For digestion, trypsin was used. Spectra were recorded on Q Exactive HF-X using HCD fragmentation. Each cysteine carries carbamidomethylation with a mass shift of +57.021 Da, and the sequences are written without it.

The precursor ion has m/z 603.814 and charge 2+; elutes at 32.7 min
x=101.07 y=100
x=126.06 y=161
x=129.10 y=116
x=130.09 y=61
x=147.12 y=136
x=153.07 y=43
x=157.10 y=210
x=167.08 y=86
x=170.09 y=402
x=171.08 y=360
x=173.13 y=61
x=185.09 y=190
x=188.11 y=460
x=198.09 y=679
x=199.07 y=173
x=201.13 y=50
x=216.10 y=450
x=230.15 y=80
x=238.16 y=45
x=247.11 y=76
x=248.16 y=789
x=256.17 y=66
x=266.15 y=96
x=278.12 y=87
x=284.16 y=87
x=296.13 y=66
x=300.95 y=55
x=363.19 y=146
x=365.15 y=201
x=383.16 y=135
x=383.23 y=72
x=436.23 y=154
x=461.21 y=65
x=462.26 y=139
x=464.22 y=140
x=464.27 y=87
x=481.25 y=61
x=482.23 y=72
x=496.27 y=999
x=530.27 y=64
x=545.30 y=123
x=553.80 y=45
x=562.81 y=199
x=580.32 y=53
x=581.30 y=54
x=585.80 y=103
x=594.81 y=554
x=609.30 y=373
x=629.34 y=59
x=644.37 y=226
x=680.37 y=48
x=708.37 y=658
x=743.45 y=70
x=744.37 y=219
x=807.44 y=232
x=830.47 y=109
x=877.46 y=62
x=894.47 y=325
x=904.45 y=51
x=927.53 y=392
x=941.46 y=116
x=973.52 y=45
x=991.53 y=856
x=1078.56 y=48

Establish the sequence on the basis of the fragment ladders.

Precursor (2+) at m/z 603.814: neutral mass 1205.613 Da.

From a start of water plus a proton (19.018), the y ions read from the C-terminal end:
y1 147.12: +128.10 = K
y2 248.16: +101.04 = T
y3 363.19: +115.03 = D
y4 462.26: +99.07 = V
y5 609.30: +147.04 = M(+15.99)
y6 708.37: +99.07 = V
y7 807.44: +99.07 = V
y8 894.47: +87.03 = S
y9 991.53: +97.06 = P
y10 1078.56: +87.03 = S
The last y ion falls 128.06 short of MH+, which corresponds to Q

The peptide comes out as QSPSVVM(+15.99)VDTK, calculated mass 1205.596 Da.

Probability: 99%
Peak annotations: 101.07 (a1); 129.10 (y1-H2O); 130.09 (y1-NH3); 147.12 (y1); 157.10 (int SP-CO); 167.08 (int SP-H2O); 185.09 (int SP); 188.11 (a2); 198.09 (b2-H2O); 199.07 (b2-NH3); 216.10 (b2); 230.15 (y2-H2O); 247.11 (int VM(+15.99)); 248.16 (y2); 266.15 (int PSV-H2O); 284.16 (int PSV); 296.13 (b3-NH3); 363.19 (y3); 383.16 (b4-NH3); 461.21 (int VM(+15.99)VD); 462.26 (y4); 481.25 (b5-H2O); 482.23 (b5-NH3); 496.27 (y9++); 530.27 (int PSVVM(+15.99)); 545.30 (y5-CH4SO); 580.32 (b6-H2O); 581.30 (b6-NH3); 594.81 (precursor-H2O++); 609.30 (y5); 629.34 (int PSVVM(+15.99)V); 644.37 (y6-CH4SO); 708.37 (y6); 807.44 (y7); 830.47 (y8-CH4SO); 894.47 (y8); 927.53 (y9-CH4SO); 941.46 (b9-H2O); 973.52 (y9-H2O); 991.53 (y9); 1078.56 (y10)